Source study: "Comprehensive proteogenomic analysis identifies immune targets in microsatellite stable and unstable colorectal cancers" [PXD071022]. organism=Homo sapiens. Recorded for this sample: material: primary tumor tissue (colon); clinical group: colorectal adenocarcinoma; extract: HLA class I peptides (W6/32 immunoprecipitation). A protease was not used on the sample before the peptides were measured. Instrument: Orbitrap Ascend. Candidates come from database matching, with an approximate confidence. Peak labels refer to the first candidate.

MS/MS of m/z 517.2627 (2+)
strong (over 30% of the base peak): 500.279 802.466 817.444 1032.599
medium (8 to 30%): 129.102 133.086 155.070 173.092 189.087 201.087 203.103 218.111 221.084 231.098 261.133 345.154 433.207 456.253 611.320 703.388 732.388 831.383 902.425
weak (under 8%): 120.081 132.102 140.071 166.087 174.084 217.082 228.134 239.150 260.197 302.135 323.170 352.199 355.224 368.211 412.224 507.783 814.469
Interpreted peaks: 132.10: y1 +L, 817.44: y7, 217.08: b2 +SE, 831.38: b7, 902.43: b8 +A, 189.09: a2
Leading candidate: SEDIRTEAL (good)
Modified residues: none
Theoretical neutral mass: 1032.5088 Da
Matched intensity: 11%
Bond coverage: 3 of 8
From protein: Protein Shroom3 (SHROOM3, Q8TF72)
Residues: 1663-1671
Protein's organism: Homo sapiens
Order not fixed by the main ion series: S1-E2, D3-E7